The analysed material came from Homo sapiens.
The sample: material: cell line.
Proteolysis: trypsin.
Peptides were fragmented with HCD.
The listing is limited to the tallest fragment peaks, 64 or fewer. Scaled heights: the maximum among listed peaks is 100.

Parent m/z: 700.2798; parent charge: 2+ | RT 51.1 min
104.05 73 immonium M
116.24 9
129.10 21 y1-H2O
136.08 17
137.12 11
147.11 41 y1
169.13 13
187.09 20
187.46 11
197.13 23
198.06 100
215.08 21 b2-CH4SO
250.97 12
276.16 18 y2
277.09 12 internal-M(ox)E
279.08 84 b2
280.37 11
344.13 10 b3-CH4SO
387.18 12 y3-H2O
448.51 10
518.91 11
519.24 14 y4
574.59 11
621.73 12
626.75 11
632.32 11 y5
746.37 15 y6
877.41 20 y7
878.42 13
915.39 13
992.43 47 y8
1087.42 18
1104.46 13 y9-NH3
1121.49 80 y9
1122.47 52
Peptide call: MM(ox)EDMNLNEEK, low; or M(ox)MEDMNLNEEK, low
Source protein: Protein diaphanous homolog 2 (DIAPH2, O60879); Taxon: Homo sapiens; Observed mass: 1398.545 Da